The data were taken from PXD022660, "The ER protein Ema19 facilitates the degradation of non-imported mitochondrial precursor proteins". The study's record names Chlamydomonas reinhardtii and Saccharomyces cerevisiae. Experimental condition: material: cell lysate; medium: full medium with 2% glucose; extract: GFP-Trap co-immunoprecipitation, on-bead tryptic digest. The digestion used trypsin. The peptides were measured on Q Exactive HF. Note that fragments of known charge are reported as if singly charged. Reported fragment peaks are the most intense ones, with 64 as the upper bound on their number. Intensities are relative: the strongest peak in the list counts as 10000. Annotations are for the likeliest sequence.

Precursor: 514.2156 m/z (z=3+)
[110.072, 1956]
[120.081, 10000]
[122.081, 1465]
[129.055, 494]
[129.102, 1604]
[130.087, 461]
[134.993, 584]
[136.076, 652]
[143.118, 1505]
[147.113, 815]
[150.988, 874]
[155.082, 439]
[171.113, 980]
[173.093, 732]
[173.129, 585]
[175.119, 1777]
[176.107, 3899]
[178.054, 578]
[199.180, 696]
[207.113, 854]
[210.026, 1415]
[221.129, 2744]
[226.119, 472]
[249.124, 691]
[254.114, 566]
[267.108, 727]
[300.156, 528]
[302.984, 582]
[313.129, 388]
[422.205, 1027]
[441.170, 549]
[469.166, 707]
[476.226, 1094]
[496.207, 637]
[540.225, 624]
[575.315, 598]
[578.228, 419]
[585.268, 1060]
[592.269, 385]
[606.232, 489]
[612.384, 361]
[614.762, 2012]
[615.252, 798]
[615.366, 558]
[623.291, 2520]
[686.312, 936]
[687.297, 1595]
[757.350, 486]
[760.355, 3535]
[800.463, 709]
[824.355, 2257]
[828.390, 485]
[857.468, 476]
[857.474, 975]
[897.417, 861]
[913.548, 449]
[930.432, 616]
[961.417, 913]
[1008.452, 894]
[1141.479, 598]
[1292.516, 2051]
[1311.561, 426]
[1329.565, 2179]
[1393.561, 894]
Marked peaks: 175.119 y1 +R | 540.225 y4 +SM[Oxidation]M | 687.297 y5 +F | 824.355 y6 +H | 961.417 y7 +H | 1292.516 y10 +SDE | 1393.561 y11 +T | 249.124 b2 +FT | 476.226 y4-64 | 760.355 y6-64 | 897.417 y7-64 | 1329.565 y11-64 | 221.129 a2 | 469.166 int(SDEH) | 110.072 imm. H | 120.081 imm. F
Match: FTSDEHHFSM[Oxidation]MR
Assignment confidence: tentative, 50%
Other possibilities: FTSDEHHFSMM[Oxidation]R [tentative, 45%]
The peaks do not settle the modification site.
Protein: CDP-diacylglycerol--serine O-phosphatidyltransferase (CHO1, P08456) | Precursor neutral mass: 1539.625 Da